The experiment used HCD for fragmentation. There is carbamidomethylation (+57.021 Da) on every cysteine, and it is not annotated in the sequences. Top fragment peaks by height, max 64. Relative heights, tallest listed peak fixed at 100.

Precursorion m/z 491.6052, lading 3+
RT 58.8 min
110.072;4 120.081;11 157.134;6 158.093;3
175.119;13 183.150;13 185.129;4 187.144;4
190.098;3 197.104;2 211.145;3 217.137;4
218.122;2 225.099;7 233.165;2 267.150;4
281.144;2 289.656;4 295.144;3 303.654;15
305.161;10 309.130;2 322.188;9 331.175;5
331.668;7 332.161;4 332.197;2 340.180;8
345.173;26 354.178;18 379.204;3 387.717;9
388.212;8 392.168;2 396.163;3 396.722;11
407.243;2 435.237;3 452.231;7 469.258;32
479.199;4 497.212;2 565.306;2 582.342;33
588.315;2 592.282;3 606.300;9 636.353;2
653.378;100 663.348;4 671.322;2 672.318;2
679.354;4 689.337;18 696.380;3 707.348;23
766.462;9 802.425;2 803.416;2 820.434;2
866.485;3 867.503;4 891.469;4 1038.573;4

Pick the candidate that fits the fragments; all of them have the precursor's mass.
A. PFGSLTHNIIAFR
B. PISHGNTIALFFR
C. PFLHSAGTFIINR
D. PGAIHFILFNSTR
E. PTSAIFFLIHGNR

Pick B, PISHGNTIALFFR. b and y ions that find a matching peak: 2 for A, 18 for B, 1 for C, 1 for D and 1 for E.

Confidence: confident, 99%
Assigned peaks:
110.072,Imm-H
120.081,Imm-F
157.134,int. IA-CO
158.093,y1-NH3
175.119,y1
183.150,a2
185.129,int. IA
197.104,int. SH-CO
211.145,b2
218.122,b4^2
225.099,int. SH
295.144,b6-NH3^2
303.654,b6^2
305.161,y2-NH3
309.130,int. HGN
322.188,y2
332.197,int. ALF
345.173,b7-H2O^2
354.178,b7^2
396.163,int. SHGN
407.243,a4
435.237,b4
452.231,y3-NH3
469.258,y3
582.342,y4
588.315,y10^2
606.300,b6
636.353,y5-NH3
653.378,y5
679.354,a7
689.337,b7-H2O
707.348,b7
766.462,y6
802.425,b8-H2O
820.434,b8
867.503,y7
891.469,b9
1038.573,y9